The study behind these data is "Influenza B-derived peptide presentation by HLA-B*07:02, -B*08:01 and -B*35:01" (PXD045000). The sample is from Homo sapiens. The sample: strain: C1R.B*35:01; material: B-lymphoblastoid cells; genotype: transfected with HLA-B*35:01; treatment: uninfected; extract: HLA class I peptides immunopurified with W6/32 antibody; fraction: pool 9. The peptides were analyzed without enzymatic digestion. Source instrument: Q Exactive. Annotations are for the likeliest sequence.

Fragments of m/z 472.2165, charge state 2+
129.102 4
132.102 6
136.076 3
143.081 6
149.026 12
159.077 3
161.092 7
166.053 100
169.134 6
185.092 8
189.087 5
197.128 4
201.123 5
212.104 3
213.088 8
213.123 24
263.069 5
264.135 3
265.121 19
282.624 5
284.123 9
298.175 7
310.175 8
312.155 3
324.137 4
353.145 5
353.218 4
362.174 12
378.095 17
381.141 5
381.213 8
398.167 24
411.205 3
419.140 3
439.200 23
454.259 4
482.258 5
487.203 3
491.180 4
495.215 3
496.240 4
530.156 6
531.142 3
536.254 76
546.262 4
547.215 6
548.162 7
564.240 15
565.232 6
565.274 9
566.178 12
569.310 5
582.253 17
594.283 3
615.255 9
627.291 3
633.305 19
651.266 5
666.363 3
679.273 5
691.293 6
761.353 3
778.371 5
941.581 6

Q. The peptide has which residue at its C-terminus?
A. Methionine, M.

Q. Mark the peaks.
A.
y1 166.053
a2 185.092
y2-CH4SO 201.123
b2 213.088
y2 265.121
b3 284.123
y3-CH4SO 298.175
y3 362.174
b4-NH3 381.141
PSPV internal 381.213
b4 398.167
y5-CH4SO 482.258
b5 495.215
y5 546.262
b6-H2O 564.240
b6-NH3 565.232
b6 582.253
b8-NH3 761.353
b8 778.371

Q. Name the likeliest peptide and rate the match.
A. DPANPSPVM(+15.99), secure, 99%

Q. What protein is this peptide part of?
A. Ubiquitin carboxyl-terminal hydrolase 54 (USP54, Q70EL1), residues 1031 to 1039.

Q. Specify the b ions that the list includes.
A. b2, b3, b4, b5, b6 and b8.

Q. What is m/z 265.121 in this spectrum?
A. The signal at m/z 265.121 is annotated y2: the last 2 residues (VM), charge 1+.